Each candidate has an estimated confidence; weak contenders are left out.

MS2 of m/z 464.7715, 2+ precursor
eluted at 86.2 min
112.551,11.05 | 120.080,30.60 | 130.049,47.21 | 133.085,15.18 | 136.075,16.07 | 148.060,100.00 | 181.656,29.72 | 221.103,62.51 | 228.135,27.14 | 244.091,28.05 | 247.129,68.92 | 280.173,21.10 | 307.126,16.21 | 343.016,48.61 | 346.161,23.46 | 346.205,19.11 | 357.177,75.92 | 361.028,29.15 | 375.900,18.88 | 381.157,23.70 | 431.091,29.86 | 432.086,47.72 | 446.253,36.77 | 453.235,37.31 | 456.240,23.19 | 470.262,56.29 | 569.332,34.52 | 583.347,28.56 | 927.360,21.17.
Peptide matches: {"INELLVVE": "99%"}
Modifications: none
Molecular formula: C42H73N9O14
Theoretical neutral mass: 927.5277 Da
Mass error: +0.8 ppm
Matched intensity: 46%
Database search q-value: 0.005
Protein match: Small ribosomal subunit protein uS4c (rps4, P56799)
Taxon: Arabidopsis thaliana
Measured neutral mass: 927.528 Da
Peptide ends: one end was not made by the enzyme
Order not shown by the fragments: I1-N2
Assigned peaks: 148.060: y_1 +E, 247.129: y_2 +V, 228.135: b_2 +IN, 357.177: b_3 +E, 470.262: b_4 +L, 583.347: b_5 +L, 130.049: y_1-H2O, 453.235: b_4-NH3, 244.091: internal NE

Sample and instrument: Sample source (organism): Arabidopsis thaliana. Recorded for this sample: material: leaf; extract: anti-GFP immunoprecipitate, on-bead tryptic digest. Proteolytic enzyme: trypsin. Run on LTQ Orbitrap.